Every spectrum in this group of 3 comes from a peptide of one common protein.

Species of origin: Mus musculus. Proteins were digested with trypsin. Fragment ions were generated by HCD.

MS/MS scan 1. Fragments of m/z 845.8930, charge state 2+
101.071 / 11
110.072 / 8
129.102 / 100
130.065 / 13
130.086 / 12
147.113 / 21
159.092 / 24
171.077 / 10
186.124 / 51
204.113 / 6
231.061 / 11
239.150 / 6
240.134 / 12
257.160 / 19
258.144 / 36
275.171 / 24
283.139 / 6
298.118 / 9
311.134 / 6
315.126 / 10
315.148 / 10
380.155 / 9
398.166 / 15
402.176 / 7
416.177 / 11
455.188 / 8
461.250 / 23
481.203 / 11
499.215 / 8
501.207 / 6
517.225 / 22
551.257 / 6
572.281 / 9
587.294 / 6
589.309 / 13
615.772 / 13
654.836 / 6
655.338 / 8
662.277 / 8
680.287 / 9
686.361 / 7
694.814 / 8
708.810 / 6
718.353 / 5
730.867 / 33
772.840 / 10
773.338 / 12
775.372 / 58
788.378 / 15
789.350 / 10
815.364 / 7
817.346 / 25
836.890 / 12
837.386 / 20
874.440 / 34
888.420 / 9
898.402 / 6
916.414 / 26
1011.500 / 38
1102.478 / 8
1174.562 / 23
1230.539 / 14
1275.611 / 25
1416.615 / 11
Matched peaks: 129.10: y1-H2O | 775.37: y6 | 186.12: int GK | 1011.50: y8 | 258.14: y2-NH3 | 874.44: y7 | 730.87: y12 2+ | 916.41: b8 | 1275.61: y10 | 817.35: b7 | 275.17: y2 | 159.09: imm W | 461.25: y3 | 1174.56: y9 | 517.23: b5 | 147.11: y1 | 837.39: p-NH3 2+ | 257.16: y2-H2O | 398.17: b4-H2O | 788.38: y13 2+ | 1230.54: b11 | 615.77: b11 2+ | 589.31: y4 | 130.09: y1-NH3 | 773.34: b13 2+ isotope | 836.89: p-H2O 2+ | 1416.62: b12 | 416.18: b4 | 231.06: b2 | 101.07: imm Q | 789.35: a7 | 772.84: b13 2+ | 315.15: int QW | 888.42: a8 | 680.29: b6 | 572.28: y4-NH3 | 110.07: imm H | 662.28: b6-H2O | 1102.48: b10 | 499.22: b5-H2O | 402.18: int TYH | 501.21: int GEQW | 898.40: b8-H2O | 708.81: b12 2+ | 718.35: y5
Proposed peptides:
1. DDGKTYHVGEQWQK (0.99)

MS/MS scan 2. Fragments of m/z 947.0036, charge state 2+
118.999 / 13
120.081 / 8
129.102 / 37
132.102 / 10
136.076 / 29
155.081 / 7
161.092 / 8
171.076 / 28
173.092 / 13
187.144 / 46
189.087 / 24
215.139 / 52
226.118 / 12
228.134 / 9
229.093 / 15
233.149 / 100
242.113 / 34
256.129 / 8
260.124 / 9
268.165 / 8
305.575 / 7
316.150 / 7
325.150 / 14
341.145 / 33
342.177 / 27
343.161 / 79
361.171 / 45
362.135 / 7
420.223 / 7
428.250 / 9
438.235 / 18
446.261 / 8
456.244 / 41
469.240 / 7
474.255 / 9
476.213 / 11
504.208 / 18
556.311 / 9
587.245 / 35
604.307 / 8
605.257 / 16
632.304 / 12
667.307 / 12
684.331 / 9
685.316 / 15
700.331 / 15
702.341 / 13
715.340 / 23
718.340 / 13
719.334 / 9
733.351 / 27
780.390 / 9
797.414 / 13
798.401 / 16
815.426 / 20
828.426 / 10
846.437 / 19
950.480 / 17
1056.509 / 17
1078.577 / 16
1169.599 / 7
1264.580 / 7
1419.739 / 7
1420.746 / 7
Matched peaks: 233.15: y2 | 343.16: b4-H2O | 215.14: y2-H2O | 361.17: b4 | 456.24: b5-H2O | 242.11: b3-H2O | 341.15: int PGAD | 136.08: imm Y | 171.08: b2-H2O | 342.18: int INN | 189.09: b2 | 815.43: b8 | 504.21: int PGADY | 950.48: y9 | 605.26: int PGADYT | 1078.58: y10 | 798.40: b8-NH3 | 229.09: int NN | 685.32: b7-NH3 | 173.09: int TA | 702.34: b7 | 797.41: b8-H2O | 226.12: int PGA | 132.10: y1 | 260.12: b3 | 684.33: b7-H2O | 474.26: b5 | 228.13: int IN | 161.09: a2 | 446.26: a5 | 1420.75: y13 isotope | 155.08: int PG | 1419.74: y13
Proposed peptides:
1. STATINNIKPGADYTITL (0.99)

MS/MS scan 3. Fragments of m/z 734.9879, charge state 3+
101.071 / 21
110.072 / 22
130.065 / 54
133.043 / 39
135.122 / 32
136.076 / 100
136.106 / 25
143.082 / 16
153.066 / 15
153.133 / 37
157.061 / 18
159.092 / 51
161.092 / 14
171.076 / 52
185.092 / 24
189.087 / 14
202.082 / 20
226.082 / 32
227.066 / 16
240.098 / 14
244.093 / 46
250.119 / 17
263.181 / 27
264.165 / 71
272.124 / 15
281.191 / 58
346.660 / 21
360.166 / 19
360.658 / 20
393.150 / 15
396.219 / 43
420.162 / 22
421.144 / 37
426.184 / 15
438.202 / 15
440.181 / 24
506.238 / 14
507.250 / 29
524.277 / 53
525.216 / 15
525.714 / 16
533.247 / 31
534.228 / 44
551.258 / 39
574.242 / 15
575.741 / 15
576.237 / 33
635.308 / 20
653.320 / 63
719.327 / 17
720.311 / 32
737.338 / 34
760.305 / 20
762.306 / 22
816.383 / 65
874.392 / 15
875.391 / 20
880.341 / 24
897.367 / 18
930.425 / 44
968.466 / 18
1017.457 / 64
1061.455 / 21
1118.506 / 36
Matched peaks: 136.08: imm Y | 264.17: y2-NH3 | 816.38: y6 | 1017.46: y8 | 653.32: y5 | 281.19: y2 | 524.28: y4 | 171.08: int ST-H2O | 159.09: imm W | 244.09: b2 | 930.43: y7 | 534.23: b5-NH3 | 396.22: y3 | 551.26: b5 | 133.04: imm C(cam) | 153.13: y1 | 421.14: b4-NH3 | 1118.51: y9 | 737.34: b6 | 720.31: b6-NH3 | 226.08: b2-H2O | 135.12: y1-H2O | 533.25: b5-H2O | 507.25: y4-NH3 | 263.18: y2-H2O | 136.11: y1-NH3 | 440.18: b7-H2O 2+ | 880.34: b7-NH3 | 110.07: imm H | 420.16: b4-H2O | 101.07: a1 | 202.08: int SN | 635.31: y5-H2O | 360.66: b6-NH3 2+ | 360.17: b6-H2O 2+ | 897.37: b7 | 719.33: b6-H2O | 227.07: b2-NH3 | 874.39: y14-H2O 2+ | 161.09: int ST-CO | 189.09: int ST
Proposed peptides:
1. QDGHLWC(cam)STTSNYEQDQK(+6) (0.99)

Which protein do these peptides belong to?
Fibronectin (Fn1, P11276).